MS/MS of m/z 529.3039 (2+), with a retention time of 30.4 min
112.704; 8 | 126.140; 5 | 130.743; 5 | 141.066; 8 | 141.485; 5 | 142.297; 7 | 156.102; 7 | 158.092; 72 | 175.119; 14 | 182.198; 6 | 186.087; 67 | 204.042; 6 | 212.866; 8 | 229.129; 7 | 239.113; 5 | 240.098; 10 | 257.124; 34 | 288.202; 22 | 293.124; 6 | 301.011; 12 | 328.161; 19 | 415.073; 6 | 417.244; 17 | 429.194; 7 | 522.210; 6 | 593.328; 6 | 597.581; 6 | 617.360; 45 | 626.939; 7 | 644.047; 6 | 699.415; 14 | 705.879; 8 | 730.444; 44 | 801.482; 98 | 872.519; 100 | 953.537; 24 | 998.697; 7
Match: NAAAIK[+72.0211]EIR [90%]
PTMs: lactylation on K6 | Elemental formula: C45H80N14O15 | Calculated monoisotopic mass: 1056.5928 Da | Precursor error: +0.5 ppm | Intensity explained: 76% | Cleavages seen: 7 of 8 | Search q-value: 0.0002 | Residues the ladder does not order: N1-A2
Matched peaks:
158.092,a2
175.119,y1
186.087,b2
229.129,a3
239.113,b3-H2O
240.098,b3-NH3
257.124,b3
288.202,y2
328.161,b4
417.244,y3
617.360,y4
730.444,y5
801.482,y6
872.519,y7

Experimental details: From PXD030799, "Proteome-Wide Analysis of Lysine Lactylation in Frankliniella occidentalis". Organism(s): Frankliniella sp. BIOUG14947-G11. Sample conditions: material: whole insect; extract: anti-lactyllysine immunoaffinity enrichment. Protease for the digest: trypsin. Fragment spectra were generated by HCD and measured on Q Exactive HF.